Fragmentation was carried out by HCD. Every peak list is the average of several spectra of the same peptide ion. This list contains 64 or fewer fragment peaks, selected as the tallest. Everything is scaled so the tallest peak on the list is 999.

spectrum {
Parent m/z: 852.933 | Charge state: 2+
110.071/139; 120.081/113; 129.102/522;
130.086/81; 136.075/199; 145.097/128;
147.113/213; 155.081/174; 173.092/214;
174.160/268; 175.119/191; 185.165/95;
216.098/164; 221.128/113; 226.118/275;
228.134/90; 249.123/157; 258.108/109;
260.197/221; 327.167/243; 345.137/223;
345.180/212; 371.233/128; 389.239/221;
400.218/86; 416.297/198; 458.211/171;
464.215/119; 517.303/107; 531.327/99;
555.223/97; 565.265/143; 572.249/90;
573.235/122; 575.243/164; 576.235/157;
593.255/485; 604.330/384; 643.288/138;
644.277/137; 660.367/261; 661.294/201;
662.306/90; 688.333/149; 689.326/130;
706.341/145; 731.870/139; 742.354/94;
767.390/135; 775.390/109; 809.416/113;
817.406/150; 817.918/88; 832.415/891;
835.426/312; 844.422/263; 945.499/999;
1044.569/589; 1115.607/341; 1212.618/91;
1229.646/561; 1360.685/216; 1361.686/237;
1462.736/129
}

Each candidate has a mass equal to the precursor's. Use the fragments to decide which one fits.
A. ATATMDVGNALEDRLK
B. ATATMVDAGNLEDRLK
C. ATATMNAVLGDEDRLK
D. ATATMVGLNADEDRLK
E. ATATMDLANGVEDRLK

Final answer: C, ATATMNAVLGDEDRLK. In terms of matched b and y ions, the counts are 10 for A, 10 for B, 16 for C, 11 for D and 11 for E.

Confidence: very strong, 99%
Identified fragments: y1 147.113 | y2 260.197 | y3 416.297 | y4 531.327 | y5 660.367 | y6 775.390 | y7 832.415 | y8 945.499 | y9 1044.569 | y10 1115.607 | y11 1229.646 | y12 1360.685 | y15(2+) 817.406 | b2 173.092 | b4 345.180 | b7 661.294 | y1-H2O 129.102 | y1-NH3 130.086 | y11-NH3 1212.618 | b2-H2O 155.081 | b3-H2O 226.118 | b4-H2O 327.167 | b5-H2O 458.211 | b6-H2O 572.249 | b6-NH3 573.235 | b7-H2O 643.288 | b7-NH3 644.277 | b8-H2O 742.354 | a2 145.097 | p-NH3(2+) 844.422 | b7 isotope 662.306 | y15(2+) isotope 817.918 | y12 isotope 1361.686